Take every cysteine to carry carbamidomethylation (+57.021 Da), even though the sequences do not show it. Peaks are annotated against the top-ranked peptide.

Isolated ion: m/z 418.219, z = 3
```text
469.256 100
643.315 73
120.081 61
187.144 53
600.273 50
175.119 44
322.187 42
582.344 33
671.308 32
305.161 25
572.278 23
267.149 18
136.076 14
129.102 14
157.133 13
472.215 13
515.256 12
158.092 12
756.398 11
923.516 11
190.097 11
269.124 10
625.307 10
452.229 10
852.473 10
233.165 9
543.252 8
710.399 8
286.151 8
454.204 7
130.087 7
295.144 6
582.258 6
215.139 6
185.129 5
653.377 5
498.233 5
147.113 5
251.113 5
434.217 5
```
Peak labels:
* 175.12 = y1 +R
* 322.19 = y2 +F
* 469.26 = y3 +F
* 582.34 = y4 +L
* 653.38 = y5 +A
* 710.40 = y6 +G
* 286.15 = b2 +ER
* 472.22 = b4 +EG
* 543.25 = b5 +A
* 600.27 = b6 +G
* 671.31 = b7 +A
* 158.09 = y1-17
* 305.16 = y2-17
* 452.23 = y3-17
* 269.12 = b2-17
* 454.20 = b4-18
* 582.26 = b6-18
* 515.26 = a5
* 572.28 = a6
* 643.32 = a7
* 157.13 = int AL-28
* 185.13 = int AL
* 267.15 = int FF-28
* 295.14 = int FF
* 120.08 = imm F
Hits:
- EREGAGALFFR | high
Calculated mass: 1251.6360 Da
Bond coverage: 8 of 10

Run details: Recorded for this sample: run type: standard. Fragmentation technique: HCD. Origin: chemical peptide synthesis.